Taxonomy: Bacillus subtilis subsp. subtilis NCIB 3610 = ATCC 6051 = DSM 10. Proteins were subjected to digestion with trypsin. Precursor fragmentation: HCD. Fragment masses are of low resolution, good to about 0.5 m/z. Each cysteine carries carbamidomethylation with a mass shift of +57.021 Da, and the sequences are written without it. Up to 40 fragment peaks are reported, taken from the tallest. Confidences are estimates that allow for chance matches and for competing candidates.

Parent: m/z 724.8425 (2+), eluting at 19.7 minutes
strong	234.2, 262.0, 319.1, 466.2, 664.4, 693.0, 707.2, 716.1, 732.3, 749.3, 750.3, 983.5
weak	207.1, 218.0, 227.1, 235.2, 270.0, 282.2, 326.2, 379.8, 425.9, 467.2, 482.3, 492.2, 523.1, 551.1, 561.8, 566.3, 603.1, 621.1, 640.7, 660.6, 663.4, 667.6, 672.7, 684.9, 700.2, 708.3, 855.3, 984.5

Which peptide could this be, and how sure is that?
NFGM[+15.9949]PHPEGYRK (confidence 99%)

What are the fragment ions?
234.2 a2, 262.0 b2, 319.1 b3, 466.2 y3 or b4, 492.2 y8++ or b9++, 523.1 y4, 700.2 b6, 716.1 parent-H2O++, 732.3 y6-NH3, 749.3 y6, 750.3 y6 isotope, 983.5 y8, 984.5 y8 isotope